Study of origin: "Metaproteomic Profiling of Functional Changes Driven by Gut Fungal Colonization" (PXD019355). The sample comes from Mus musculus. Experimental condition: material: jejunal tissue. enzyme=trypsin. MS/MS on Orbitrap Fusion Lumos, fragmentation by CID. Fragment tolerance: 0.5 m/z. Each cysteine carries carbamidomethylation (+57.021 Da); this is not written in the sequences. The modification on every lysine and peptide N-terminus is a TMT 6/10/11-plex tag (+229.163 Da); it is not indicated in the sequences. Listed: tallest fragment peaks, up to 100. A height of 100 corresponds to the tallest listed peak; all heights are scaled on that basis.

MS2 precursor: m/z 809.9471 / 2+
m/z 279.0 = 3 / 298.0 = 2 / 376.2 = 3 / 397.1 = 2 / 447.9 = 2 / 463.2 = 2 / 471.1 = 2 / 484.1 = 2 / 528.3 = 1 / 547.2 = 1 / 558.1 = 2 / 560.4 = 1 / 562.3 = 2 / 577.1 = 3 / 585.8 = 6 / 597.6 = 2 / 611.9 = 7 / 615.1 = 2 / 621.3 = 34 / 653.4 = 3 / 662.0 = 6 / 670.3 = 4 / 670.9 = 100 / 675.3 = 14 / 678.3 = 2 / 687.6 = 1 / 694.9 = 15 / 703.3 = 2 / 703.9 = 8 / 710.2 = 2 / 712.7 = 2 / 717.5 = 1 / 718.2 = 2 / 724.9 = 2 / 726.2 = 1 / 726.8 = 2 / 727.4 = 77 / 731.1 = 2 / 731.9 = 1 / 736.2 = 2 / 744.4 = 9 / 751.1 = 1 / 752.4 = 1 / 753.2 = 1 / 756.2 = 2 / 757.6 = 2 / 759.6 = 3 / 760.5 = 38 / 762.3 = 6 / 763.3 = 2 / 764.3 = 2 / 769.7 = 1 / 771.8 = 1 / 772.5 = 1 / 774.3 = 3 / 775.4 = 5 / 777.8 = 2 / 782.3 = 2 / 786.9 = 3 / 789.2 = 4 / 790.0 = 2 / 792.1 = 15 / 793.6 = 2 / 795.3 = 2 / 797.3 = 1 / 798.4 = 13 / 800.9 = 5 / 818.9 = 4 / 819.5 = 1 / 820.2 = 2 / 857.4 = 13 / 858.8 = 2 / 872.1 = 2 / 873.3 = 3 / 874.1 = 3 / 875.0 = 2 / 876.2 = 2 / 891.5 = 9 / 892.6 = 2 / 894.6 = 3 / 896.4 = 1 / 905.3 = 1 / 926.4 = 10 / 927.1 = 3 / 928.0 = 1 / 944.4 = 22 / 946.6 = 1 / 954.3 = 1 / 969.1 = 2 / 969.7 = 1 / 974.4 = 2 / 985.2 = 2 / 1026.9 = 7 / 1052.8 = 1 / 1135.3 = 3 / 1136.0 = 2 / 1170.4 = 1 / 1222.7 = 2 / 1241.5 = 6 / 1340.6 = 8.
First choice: LQSGELSPEAVLF (prob. 99%)
Molecular formula: C71[13C]4H120N15[15N]O23; Share of listed intensity explained: 29%; Backbone bonds with an ion: 5 of 12; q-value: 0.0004; Termini: one end was not made by the enzyme
Matched peaks: 675.3 [y6+], 762.3 [y7+], 744.4 [b5+], 857.4 [b6+], 944.4 [b7+], 1241.5 [b10+], 1340.6 [b11+], 727.4 [b5-NH3+], 926.4 [b7-H2O+], 800.9 [precursor-H2O++], 763.3 [y7+ M+1]